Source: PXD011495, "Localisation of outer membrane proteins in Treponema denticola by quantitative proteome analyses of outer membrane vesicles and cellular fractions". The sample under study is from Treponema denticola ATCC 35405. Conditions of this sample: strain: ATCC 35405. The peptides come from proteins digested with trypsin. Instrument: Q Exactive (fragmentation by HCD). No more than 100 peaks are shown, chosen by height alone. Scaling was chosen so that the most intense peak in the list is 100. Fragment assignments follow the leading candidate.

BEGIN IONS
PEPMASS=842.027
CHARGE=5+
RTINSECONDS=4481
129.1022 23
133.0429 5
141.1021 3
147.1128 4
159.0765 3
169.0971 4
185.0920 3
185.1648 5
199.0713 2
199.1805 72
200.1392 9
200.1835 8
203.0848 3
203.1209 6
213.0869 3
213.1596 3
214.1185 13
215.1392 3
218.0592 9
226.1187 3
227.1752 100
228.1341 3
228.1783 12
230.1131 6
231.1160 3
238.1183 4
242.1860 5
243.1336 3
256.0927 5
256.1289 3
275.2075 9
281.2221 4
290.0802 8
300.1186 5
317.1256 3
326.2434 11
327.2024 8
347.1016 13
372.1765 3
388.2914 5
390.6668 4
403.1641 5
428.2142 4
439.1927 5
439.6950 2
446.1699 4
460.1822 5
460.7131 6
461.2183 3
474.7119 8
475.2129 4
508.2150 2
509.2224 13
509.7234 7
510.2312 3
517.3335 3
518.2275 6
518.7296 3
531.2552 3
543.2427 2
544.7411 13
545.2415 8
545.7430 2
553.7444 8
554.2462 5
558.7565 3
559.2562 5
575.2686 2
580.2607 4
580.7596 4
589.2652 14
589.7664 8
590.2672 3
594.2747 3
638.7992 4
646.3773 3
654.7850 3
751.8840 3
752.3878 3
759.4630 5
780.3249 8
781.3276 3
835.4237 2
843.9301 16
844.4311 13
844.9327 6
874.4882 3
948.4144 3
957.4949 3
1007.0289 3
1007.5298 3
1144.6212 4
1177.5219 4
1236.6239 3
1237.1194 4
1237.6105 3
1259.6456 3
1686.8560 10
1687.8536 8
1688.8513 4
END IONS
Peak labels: y1 (147.1128); y2 (275.2075); y3 (388.2914); y4 (517.3335); y5 (646.3773); y6 (759.4630); y7 (874.4882); y10 (1144.6212); y11 (1259.6456); y15 (1686.8560); y15²⁺ (843.9301); y17²⁺ (957.4949); y18²⁺ (1007.0289); y22²⁺ (1236.6239); b2 (227.1752); b3 (326.2434); b16²⁺ (751.8840); y1-H2O (129.1022); y15-NH3²⁺ (835.4237); a2 (199.1805); internal PA-CO (141.1021); internal SA (159.0765); internal PA (169.0971); internal PS (185.0920); internal LV-CO (185.1648); internal NI-CO (200.1392); internal AM (203.0848); internal MV-CO (203.1209); internal PD (213.0869); internal LV (213.1596); internal VN (214.1185); internal EI-CO (215.1392); internal GC(cam) (218.0592); internal NI (228.1341); internal ASA (230.1131); internal MV (231.1160); internal PAS-H2O (238.1183); internal LK (242.1860); internal EI (243.1336); internal PAS (256.1289); internal C(cam)E (290.0802); internal PDS (300.1186); internal VGC(cam) (317.1256); internal IVN (327.2024); internal GC(cam)E (347.1016); internal IEE (372.1765); internal C(cam)EI (403.1641); internal PSDK (428.2142); internal VGC(cam)E (446.1699); internal PDSAH (508.2150); internal PSDKD (543.2427); immonium C(cam) (133.0429); a2 M+1 (200.1835); b2 M+1 (228.1783); internal PDSAH M+1 (509.2224); b16²⁺ M+1 (752.3878); y15²⁺ M+1 (844.4311); y15²⁺ M+2 (844.9327); y18²⁺ M+1 (1007.5298); y22²⁺ M+1 (1237.1194); y22²⁺ M+2 (1237.6105); y15 M+1 (1687.8536); y15 M+2 (1688.8513)
Putative peptide: ILVPDSAHGTNPASAAMVGC(cam)EIVNIPSDKDGNVDIEELKK at M+2 85% or other 15%
Mods: carbamidomethylation on C20 | Elemental formula: C179H295N49O63S2 | Calculated monoisotopic mass: 4203.0828 Da | Intensity explained: 74% | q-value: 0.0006 | Protein's organism: Treponema denticola